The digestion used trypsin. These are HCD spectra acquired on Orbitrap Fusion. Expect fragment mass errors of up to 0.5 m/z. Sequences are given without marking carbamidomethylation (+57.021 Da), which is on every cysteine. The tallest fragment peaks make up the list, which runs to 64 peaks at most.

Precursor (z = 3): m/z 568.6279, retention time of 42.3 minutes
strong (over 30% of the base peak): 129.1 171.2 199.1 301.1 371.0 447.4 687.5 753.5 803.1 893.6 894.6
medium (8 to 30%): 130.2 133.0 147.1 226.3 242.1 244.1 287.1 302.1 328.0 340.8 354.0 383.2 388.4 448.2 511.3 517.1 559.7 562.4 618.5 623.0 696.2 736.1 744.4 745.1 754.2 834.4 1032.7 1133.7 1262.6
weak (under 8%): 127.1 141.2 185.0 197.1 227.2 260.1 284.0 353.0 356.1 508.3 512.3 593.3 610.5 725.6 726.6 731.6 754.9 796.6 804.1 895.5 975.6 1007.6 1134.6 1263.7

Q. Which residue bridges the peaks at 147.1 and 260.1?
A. The two peaks differ by 113.0; this matches leucine or isoleucine (L/I), residue mass 113.1.

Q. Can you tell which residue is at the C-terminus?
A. Residue: lysine (K).

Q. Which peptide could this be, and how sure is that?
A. VVDQETGEDLTEKLK
Reliability: high
Competing matches: none found

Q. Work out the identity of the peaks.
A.
mz,ion
147.1,y1
260.1,y2
388.4,y3
618.5,y5
731.6,y6
975.6,y8
1032.7,y9
517.1,y9²⁺
1133.7,y10
1262.6,y11
696.2,y12²⁺
753.5,y13²⁺
803.1,y14²⁺
199.1,b2
129.1,y1-H2O
242.1,y2-H2O
623.0,y11-H2O²⁺
744.4,y13-H2O²⁺
356.1,b7-H2O²⁺
171.2,a2
1134.6,y10 isotope
1263.7,y11 isotope

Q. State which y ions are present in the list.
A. y1, y2, y3, y5, y6, y8, y9, y10, y11, y12, y13 and y14.

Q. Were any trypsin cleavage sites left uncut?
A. Number missed: 1, directly after K13.

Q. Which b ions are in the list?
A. b2.